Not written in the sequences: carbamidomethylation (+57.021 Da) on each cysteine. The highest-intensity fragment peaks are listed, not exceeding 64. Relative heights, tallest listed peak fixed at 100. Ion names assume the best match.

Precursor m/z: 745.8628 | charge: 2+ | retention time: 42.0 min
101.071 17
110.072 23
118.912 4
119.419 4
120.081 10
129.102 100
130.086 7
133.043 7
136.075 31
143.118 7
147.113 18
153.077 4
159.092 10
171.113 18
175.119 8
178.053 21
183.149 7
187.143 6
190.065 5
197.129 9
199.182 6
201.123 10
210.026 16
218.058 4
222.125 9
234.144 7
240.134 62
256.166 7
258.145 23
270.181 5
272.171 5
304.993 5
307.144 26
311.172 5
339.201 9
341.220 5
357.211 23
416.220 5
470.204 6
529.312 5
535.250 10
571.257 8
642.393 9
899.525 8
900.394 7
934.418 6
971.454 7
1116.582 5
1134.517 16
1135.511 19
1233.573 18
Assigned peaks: 147.11 = y1 +K | 307.14 = y2 +C | 470.20 = y3 +Y | 571.26 = y4 +T | 971.45 = y8 | 1134.52 = y9 +Y | 1233.57 = y10 +V | 258.15 = b2 +EK | 357.21 = b3 +V | 129.10 = y1-H2O | 130.09 = y1-NH3 | 240.13 = b2-H2O | 339.20 = b3-H2O | 133.04 = Imm-C(cam) | 136.08 = Imm-Y | 1135.51 = y9 isotope
Plausible peptides:
  EKVYASLETYCK (prob. 0.99)
Mods: only the fixed ones
Elemental formula: C66H103N15O22S
Theoretical neutral mass: 1489.7123 Da
Share of listed intensity explained: 56%
Backbone bonds with an ion: 7 of 11
From protein: Retinoic acid receptor RXR-beta (RXRB, P28702)
Location: 465-476
Species: Homo sapiens
Precursor neutral mass: 1489.711 Da
Residues the ladder does not order: E1-K2, A5-E8

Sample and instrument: The origin of the sample is Homo sapiens. Conditions of this sample: material: colon tissue; method: LC-MS/MS, Q Exactive HF. The digestion used trypsin. The technique used to fragment the peptides was HCD.